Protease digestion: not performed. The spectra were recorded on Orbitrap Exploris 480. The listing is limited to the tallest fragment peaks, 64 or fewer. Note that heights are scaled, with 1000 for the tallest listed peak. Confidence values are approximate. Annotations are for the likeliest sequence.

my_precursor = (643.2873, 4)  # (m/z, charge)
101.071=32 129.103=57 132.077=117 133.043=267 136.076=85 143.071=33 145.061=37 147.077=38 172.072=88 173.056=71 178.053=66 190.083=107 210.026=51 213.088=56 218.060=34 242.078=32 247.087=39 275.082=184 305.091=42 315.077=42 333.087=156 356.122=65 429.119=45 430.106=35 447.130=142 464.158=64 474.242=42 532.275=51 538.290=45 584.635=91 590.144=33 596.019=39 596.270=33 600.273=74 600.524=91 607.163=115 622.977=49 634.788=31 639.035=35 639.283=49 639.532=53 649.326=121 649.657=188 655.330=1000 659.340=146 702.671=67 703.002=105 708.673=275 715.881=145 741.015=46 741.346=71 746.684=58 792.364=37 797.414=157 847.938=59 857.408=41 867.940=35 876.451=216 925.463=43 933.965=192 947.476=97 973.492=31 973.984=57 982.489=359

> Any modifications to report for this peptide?
Yes, the peptide is modified: carbamidomethylation on C3, carbamidomethylation on C5 and carbamidomethylation on C17.

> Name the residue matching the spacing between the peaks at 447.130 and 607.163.
Taking the difference yields 160.033, in agreement with cysteine (C) with carbamidomethylation, residue mass 160.031.

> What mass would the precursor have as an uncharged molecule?
The calculation (m/z − 1.00728) × 4 returns 2569.120 Da.

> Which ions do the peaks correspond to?
147.08: y(1) | 947.48: y(8) | 474.24: y(8)^2 | 538.29: y(9)^2 | 659.34: y(11)^2 | 715.88: y(12)^2 | 797.41: y(13)^2 | 847.94: y(14)^2 | 876.45: y(15)^2 | 584.64: y(15)^3 | 933.97: y(16)^2 | 622.98: y(16)^3 | 982.49: y(17)^2 | 655.33: y(17)^3 | 708.67: y(18)^3 | 746.68: y(19)^3 | 600.27: y(20)^4 | 173.06: b(2) | 333.09: b(3) | 447.13: b(4) | 607.16: b(5) | 867.94: y(15)-17^2 | 973.49: y(17)-18^2 | 973.98: y(17)-17^2 | 315.08: b(3)-18 | 429.12: b(4)-18 | 430.11: b(4)-17 | 145.06: a(2) | 305.09: a(3) | 639.04: prec-17^4 | 213.09: internal PD | 218.06: internal GC(+57.02) | 247.09: internal C(+57.02)N-28 | 275.08: internal C(+57.02)N | 101.07: immonium Q | 133.04: immonium C(cam) | 136.08: immonium Y | 600.52: y(20)^4 13C | 639.28: prec-17^4 13C | 639.53: prec-17^4 13C2

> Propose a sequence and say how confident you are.
DGC(+57.02)NC(+57.02)PDGTYLNQKGEC(+57.02)VRKAQ - very strong, 99%